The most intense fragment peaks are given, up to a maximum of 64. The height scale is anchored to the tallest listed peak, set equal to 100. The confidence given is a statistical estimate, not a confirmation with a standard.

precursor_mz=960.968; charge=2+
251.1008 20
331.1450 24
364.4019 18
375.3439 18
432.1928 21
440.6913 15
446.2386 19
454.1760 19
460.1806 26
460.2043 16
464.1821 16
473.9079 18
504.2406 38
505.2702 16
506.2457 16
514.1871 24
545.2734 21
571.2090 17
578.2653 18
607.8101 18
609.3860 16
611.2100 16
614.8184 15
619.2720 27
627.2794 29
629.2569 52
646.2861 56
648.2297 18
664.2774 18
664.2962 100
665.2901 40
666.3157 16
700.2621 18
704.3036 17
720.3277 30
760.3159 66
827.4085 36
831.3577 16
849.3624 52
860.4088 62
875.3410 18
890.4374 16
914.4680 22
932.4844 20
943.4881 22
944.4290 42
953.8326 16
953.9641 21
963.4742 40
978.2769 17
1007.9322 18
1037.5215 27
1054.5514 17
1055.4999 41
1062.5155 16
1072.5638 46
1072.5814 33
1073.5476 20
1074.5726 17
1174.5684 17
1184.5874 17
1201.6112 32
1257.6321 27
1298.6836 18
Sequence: LFNDSSPVVLEESWDAL
Assignment confidence: favoured, 70%
Neutral mass: 1919.921 Da
Ions assigned: 664.30 b(6) | 860.41 b(8) | 646.29 b(6)-H2O | 849.36 y(7) | 1072.56 b(10) | 944.43 y(8)-H2O | 504.24 y(4) | 1201.61 b(11) | 720.33 y(6) | 1257.63 y(11) | 460.18 int SWDA | 1184.59 b(11)-NH3 | 1054.55 b(10)-H2O | 831.36 y(7)-H2O

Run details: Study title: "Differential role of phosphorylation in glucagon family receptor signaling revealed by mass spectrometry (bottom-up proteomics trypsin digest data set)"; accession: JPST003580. Sample from Homo sapiens. Experimental condition: strain: FreeStyle 293-F; material: cells; treatment: vehicle (DMSO); time: 10 min. Proteins were subjected to digestion with trypsin.